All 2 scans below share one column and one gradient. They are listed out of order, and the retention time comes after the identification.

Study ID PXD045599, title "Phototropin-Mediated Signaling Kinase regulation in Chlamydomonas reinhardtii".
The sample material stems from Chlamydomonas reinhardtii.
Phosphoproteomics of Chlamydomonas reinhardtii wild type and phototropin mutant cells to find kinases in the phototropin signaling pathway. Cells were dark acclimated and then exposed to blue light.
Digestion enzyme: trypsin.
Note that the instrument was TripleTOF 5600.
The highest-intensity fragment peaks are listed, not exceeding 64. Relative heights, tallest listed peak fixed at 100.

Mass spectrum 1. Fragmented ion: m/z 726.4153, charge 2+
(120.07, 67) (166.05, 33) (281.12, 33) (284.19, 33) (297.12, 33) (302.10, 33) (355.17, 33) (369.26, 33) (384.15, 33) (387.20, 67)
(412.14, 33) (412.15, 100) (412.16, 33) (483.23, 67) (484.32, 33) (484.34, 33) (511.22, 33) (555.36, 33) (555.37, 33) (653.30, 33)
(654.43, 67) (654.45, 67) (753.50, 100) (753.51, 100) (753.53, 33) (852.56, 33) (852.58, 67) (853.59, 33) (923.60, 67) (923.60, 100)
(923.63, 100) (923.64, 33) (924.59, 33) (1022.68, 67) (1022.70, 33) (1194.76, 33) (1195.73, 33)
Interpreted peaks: 484.32 (y4) | 555.36 (y5) | 654.43 (y6) | 753.50 (y7) | 852.56 (y8) | 923.60 (y9) | 1022.68 (y10) | 297.12 (b3-H2O) | 412.15 (b4-H2O) | 511.22 (b5-H2O)
Rank 1: EQGDVAVVVAPVLR - 99%
Retention time: 72.4 min

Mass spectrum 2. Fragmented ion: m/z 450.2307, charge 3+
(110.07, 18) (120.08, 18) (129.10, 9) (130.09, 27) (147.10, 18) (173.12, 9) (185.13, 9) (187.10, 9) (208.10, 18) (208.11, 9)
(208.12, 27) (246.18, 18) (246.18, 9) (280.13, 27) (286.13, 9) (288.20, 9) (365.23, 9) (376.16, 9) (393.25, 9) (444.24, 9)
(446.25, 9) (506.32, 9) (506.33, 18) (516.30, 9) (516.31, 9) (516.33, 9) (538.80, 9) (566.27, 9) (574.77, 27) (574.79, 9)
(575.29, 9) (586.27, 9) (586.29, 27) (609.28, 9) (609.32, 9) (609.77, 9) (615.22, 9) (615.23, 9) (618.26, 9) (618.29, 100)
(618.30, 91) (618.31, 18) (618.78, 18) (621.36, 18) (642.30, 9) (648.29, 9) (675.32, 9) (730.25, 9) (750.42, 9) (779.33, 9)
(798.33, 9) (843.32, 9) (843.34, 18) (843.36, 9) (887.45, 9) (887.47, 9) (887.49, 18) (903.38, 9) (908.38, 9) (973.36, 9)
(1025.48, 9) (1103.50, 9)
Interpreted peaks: 246.18 (y2) | 393.25 (y3) | 506.33 (y4) | 621.36 (y5) | 887.47 (y7) | 444.24 (y7++) | 574.77 (y9++) | 618.29 (y10++) | 843.34 (b7) | 1103.50 (b9) | 130.09 (y1-NH3) | 586.29 (y10-CH4SO++) | 609.28 (y10-H2O++) | 609.77 (y10-NH3++) | 779.33 (b7-CH4SO) | 110.07 (immonium H) | 120.08 (immonium F)
Rank 1: LSNM(+15.99)HEDLFVK - 99%
Retention time: 51.8 min